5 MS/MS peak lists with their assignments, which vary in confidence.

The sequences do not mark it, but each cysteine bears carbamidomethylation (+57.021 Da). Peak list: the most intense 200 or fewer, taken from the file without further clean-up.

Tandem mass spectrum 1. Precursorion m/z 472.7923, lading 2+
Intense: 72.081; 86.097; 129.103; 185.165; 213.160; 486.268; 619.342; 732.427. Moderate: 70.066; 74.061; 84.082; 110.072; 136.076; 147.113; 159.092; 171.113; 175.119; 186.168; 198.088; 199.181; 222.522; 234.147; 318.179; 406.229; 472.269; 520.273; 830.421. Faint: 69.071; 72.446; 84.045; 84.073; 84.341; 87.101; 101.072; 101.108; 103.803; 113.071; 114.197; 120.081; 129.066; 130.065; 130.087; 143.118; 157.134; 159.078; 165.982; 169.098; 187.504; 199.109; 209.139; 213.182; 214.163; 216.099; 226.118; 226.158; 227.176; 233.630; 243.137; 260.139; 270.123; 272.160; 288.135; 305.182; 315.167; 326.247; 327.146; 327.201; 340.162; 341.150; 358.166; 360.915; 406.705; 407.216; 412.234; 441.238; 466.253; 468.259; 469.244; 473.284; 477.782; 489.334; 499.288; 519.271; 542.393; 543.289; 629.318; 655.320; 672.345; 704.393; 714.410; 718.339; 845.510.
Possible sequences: not identified

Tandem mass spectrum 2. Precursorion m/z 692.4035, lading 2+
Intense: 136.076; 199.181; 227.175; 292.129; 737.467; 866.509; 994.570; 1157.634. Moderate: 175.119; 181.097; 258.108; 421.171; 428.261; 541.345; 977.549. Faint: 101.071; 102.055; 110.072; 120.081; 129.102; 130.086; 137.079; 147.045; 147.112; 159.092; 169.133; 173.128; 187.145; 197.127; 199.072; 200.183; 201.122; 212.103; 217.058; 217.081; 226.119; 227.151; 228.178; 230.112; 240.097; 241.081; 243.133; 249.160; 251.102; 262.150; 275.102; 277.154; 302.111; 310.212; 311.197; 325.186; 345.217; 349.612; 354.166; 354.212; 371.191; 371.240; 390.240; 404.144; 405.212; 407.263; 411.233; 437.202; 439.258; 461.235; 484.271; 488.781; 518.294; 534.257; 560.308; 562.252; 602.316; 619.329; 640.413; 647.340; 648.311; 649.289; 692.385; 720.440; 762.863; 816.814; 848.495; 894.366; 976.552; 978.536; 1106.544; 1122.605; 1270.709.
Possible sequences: unidentified

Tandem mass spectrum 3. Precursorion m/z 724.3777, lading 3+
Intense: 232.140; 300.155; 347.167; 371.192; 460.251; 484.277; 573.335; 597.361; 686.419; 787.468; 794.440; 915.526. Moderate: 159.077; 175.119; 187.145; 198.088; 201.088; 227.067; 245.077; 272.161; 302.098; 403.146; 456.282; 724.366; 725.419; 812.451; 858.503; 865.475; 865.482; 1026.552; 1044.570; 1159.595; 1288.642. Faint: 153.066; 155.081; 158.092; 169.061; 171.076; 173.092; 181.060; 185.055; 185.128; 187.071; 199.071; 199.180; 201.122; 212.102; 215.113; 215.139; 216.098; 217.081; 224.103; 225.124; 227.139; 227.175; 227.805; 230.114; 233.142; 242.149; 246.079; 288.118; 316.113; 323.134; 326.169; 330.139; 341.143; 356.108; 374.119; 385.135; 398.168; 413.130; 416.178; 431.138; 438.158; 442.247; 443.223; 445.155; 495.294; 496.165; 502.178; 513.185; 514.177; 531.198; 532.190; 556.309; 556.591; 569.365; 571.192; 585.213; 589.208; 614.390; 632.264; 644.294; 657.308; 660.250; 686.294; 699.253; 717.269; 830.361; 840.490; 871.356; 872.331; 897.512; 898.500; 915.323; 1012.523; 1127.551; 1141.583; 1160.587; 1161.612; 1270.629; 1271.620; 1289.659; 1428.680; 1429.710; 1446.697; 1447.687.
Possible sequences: unknown

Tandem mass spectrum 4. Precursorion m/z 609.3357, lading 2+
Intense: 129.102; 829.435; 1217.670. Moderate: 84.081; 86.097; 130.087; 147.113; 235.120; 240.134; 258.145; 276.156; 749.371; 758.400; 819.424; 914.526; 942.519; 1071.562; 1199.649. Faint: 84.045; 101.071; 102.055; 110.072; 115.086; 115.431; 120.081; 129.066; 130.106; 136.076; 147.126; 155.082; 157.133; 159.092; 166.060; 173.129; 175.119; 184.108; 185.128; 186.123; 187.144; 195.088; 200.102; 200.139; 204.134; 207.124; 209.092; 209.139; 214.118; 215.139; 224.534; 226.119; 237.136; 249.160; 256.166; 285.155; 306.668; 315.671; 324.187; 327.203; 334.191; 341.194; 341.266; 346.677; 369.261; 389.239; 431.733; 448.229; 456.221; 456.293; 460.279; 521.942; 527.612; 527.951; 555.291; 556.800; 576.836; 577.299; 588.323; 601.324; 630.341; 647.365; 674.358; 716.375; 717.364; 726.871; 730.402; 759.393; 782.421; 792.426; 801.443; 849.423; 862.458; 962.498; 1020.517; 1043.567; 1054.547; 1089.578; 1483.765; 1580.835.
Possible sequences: not identified

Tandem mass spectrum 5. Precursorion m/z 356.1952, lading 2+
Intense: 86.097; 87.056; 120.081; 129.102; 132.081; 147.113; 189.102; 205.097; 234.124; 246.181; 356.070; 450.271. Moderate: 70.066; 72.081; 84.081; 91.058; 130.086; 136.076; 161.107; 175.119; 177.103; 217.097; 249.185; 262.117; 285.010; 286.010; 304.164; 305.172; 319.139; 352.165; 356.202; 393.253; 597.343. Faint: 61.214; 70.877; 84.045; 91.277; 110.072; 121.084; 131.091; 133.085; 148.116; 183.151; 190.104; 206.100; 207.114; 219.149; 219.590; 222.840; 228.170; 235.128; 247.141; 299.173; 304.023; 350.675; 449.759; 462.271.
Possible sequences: unidentified

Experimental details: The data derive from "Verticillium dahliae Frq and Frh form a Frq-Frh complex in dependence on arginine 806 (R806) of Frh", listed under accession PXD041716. The sample analysed here came from Verticillium dahliae JR2. The digest was prepared with trypsin. The mass spectrometer was Q Exactive HF. The peak lists were processed by MaxQuant, which moves fragments of known charge to their 1+ m/z.